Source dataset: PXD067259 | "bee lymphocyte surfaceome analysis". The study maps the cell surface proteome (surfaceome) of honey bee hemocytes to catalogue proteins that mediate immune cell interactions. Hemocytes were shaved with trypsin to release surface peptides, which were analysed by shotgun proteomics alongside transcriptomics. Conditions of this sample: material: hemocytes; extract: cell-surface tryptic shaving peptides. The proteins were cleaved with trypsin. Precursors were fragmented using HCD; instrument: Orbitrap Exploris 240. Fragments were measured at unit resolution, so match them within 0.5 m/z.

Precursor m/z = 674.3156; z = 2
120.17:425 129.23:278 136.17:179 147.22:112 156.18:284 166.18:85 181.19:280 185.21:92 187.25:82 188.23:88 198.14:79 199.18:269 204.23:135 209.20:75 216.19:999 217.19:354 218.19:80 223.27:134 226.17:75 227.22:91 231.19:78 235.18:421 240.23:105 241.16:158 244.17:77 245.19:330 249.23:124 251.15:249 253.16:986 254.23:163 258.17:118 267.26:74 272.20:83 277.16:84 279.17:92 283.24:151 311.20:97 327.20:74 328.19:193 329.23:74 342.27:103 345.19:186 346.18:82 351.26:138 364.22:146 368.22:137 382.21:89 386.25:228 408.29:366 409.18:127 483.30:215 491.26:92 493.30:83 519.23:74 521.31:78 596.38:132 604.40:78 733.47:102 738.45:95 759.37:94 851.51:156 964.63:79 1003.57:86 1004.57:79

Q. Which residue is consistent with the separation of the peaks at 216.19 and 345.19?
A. Measured gap 129.00 versus residue mass 129.04: a match to glutamate (E).

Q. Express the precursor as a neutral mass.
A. Neutral mass: 1346.617 Da; formula: (m/z − 1.00728) × 2.

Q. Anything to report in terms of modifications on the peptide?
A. No, there is none to report.

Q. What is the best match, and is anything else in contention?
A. SQEPFYITEPH (confident)

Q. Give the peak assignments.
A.
216.19: b2
253.16: y2
120.17: immonium F
235.18: y2-18
156.18: y1
199.18: b2-17
483.30: y4
328.19: b3-17
345.19: b3
136.17: immonium Y
364.22: y3-18
596.38: y5
759.37: y6
382.21: y3
188.23: a2
1003.57: y8
198.14: b2-18
327.20: b3-18